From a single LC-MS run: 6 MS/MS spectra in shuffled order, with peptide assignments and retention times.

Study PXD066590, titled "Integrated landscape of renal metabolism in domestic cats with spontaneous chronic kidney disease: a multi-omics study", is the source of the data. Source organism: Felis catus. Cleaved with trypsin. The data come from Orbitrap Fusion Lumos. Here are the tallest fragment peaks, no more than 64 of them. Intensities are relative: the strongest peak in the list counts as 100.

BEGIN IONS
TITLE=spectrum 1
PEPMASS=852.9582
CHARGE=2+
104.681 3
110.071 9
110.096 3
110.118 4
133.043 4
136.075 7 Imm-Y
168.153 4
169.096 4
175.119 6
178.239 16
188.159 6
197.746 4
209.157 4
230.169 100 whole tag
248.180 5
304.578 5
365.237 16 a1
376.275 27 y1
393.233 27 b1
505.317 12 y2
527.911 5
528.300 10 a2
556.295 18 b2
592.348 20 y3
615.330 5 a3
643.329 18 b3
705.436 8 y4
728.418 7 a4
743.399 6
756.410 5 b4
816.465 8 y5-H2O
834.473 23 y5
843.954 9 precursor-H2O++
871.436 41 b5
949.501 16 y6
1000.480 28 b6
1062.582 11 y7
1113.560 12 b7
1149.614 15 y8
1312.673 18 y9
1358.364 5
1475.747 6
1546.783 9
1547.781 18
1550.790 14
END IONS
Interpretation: [TMT6plex]-YYSLDELSEK[TMT6plex]
Est. probability: 99%
Elution time: 115.3 minutes

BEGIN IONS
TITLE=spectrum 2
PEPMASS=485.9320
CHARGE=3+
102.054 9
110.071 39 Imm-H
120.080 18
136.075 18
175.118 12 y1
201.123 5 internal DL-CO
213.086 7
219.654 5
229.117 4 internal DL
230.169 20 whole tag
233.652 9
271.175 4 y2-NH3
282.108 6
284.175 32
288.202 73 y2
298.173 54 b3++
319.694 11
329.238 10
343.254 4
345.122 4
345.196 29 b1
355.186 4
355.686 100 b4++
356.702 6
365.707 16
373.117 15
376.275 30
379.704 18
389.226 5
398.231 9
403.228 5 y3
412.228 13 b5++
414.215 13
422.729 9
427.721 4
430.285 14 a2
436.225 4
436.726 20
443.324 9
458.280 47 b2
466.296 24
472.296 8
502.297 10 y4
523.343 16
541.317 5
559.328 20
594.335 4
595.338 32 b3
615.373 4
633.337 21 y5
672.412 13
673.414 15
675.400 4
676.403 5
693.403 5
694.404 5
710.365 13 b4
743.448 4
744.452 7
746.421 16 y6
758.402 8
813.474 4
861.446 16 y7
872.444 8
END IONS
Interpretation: [TMT6plex]-DLHDLMVDLR
Est. probability: 99%
Elution time: 122.0 minutes

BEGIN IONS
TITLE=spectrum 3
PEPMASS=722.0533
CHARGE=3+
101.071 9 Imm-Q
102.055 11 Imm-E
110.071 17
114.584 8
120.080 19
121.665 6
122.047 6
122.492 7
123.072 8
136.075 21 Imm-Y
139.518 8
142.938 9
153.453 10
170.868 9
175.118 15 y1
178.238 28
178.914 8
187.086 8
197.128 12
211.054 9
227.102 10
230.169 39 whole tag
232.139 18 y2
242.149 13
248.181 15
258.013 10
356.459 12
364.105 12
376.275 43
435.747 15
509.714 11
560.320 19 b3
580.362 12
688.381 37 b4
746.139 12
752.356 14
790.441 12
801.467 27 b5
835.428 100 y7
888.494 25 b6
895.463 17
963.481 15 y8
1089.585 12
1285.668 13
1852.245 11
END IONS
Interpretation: [TMT6plex]-QTTQISAELQPYITEGR
Est. probability: 99%
Elution time: 117.9 minutes

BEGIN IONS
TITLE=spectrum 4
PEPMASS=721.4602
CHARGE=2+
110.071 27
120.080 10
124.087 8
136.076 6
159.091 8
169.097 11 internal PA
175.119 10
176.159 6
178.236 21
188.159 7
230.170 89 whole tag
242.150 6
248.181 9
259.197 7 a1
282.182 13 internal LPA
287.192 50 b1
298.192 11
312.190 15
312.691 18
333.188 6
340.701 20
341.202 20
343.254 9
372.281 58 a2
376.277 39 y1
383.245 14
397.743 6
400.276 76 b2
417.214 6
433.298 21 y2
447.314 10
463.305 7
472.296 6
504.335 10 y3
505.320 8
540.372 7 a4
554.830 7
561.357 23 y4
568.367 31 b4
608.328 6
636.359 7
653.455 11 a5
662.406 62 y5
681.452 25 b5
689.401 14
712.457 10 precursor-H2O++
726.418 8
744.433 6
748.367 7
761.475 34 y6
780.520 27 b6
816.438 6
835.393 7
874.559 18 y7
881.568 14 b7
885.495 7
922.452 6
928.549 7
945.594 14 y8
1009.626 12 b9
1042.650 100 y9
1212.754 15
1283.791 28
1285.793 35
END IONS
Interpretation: [TMT6plex]-GLPALVTGAGK[TMT6plex]
Est. probability: 99%
Elution time: 108.3 minutes

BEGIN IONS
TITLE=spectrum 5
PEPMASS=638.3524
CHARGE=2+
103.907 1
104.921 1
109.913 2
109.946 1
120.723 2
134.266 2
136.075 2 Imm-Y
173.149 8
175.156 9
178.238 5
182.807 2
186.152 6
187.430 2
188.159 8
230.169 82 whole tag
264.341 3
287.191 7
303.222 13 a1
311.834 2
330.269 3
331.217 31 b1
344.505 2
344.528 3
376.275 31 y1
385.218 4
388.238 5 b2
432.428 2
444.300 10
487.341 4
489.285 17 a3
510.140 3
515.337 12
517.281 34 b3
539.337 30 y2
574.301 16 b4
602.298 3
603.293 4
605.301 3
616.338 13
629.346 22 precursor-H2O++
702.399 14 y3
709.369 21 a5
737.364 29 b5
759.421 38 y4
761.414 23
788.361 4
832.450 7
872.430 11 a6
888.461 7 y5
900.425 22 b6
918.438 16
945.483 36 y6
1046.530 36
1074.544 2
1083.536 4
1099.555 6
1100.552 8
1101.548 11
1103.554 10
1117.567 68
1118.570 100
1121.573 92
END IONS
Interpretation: [TMT6plex]-TGEGYYK[TMT6plex]
Est. probability: 99%
Elution time: 29.6 minutes

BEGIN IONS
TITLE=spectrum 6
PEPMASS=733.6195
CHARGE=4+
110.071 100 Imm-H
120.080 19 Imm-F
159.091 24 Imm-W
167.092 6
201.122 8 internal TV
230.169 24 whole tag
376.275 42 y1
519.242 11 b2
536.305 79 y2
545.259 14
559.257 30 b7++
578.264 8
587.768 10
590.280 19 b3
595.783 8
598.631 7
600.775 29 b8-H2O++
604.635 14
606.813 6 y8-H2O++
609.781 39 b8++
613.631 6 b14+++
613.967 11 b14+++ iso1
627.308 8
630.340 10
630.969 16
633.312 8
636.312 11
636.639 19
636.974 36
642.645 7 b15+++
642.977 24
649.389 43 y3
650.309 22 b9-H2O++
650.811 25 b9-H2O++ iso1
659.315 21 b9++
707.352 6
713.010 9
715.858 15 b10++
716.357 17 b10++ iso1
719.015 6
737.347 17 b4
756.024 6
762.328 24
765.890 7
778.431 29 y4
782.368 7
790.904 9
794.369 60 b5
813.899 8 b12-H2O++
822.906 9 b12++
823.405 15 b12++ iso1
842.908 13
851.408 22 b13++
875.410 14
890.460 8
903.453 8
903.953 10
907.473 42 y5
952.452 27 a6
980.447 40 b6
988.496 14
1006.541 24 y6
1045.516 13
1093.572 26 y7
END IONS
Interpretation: [TMT6plex]-C[Carbamidomethyl]EAFGWHTVIVDGHSVEELC[Carbamidomethyl]K[TMT6plex]
Est. probability: 99%
Apparently also in the isolation window: [TMT6plex]-EQC[Carbamidomethyl]DLLGPGM[Oxidation]ADMC[Carbamidomethyl]K[TMT6plex] (3+, m/z 733.68): 762.328 (b4) | 782.368 (y4) | 875.410 (b5) | 988.496 (b6) | 1045.516 (b7)
Elution time: 112.9 minutes